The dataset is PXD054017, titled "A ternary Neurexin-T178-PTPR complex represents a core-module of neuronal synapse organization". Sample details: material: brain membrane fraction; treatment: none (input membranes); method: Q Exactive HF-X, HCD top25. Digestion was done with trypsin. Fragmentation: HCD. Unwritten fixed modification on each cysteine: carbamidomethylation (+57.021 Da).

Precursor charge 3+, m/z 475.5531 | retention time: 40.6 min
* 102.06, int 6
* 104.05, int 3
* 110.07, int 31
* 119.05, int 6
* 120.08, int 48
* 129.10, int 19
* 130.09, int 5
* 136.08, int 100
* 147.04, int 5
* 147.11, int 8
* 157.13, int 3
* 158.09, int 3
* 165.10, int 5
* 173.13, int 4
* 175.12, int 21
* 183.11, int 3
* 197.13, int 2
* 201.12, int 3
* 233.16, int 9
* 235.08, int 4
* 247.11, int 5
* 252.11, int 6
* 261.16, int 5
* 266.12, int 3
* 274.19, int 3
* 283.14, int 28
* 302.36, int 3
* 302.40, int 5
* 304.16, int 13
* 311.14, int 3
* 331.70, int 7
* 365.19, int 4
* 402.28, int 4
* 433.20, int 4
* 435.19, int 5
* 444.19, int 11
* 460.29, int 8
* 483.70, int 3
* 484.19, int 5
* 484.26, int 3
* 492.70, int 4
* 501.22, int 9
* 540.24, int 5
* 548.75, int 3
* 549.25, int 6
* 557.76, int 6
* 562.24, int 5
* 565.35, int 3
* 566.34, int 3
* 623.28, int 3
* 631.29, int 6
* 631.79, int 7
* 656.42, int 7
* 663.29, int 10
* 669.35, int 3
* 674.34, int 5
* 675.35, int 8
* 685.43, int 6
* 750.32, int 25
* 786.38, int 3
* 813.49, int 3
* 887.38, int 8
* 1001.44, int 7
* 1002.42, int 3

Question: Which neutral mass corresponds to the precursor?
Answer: M = (m/z − 1.00728) × 3 = 1423.637 Da.

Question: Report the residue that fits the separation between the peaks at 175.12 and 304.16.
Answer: The spacing of 129.04 matches glutamate (E), whose residue mass is 129.04.

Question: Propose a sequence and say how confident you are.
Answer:
  YFINHSTEEER | 99%

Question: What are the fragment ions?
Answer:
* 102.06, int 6 [E immonium]
* 104.05, int 3 [?]
* 110.07, int 31 [H immonium]
* 119.05, int 6 [?]
* 120.08, int 48 [F immonium]
* 129.10, int 19 [?]
* 130.09, int 5 [?]
* 136.08, int 100 [Y immonium]
* 147.04, int 5 [?]
* 147.11, int 8 [?]
* 157.13, int 3 [?]
* 158.09, int 3 [y1-NH3]
* 165.10, int 5 [?]
* 173.13, int 4 [?]
* 175.12, int 21 [y1]
* 183.11, int 3 [?]
* 197.13, int 2 [?]
* 201.12, int 3 [?]
* 233.16, int 9 [int. FI-CO]
* 235.08, int 4 [?]
* 247.11, int 5 [?]
* 252.11, int 6 [int. NH]
* 261.16, int 5 [int. FI]
* 266.12, int 3 [?]
* 274.19, int 3 [?]
* 283.14, int 28 [a2]
* 302.36, int 3 [?]
* 302.40, int 5 [?]
* 304.16, int 13 [y2]
* 311.14, int 3 [b2]
* 331.70, int 7 [?]
* 365.19, int 4 [int. INH]
* 402.28, int 4 [?]
* 433.20, int 4 [y3]
* 435.19, int 5 [y7-H2O++]
* 444.19, int 11 [y7++]
* 460.29, int 8 [?]
* 483.70, int 3 [?]
* 484.19, int 5 [?]
* 484.26, int 3 [?]
* 492.70, int 4 [y8-NH3++]
* 501.22, int 9 [y8++]
* 540.24, int 5 [?]
* 548.75, int 3 [y9-H2O++]
* 549.25, int 6 [y9-NH3++]
* 557.76, int 6 [y9++]
* 562.24, int 5 [y4]
* 565.35, int 3 [?]
* 566.34, int 3 [?]
* 623.28, int 3 [?]
* 631.29, int 6 [y10++]
* 631.79, int 7 [y10++ 13C]
* 656.42, int 7 [?]
* 663.29, int 10 [y5]
* 669.35, int 3 [?]
* 674.34, int 5 [?]
* 675.35, int 8 [?]
* 685.43, int 6 [?]
* 750.32, int 25 [y6]
* 786.38, int 3 [?]
* 813.49, int 3 [?]
* 887.38, int 8 [y7]
* 1001.44, int 7 [y8]
* 1002.42, int 3 [?]

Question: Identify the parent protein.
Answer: Cadherin 18 (Cdh18, E9Q9Q6, Mus musculus), residues 419 to 429; the same sequence is also encoded elsewhere (other genes: 1).

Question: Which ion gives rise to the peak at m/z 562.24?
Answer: The ion observed at m/z 562.24 is y4. It represents the last 4 residues (EEER), charge 1+.

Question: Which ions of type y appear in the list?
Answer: y1, y2, y3, y4, y5, y6, y7, y8, y9 and y10.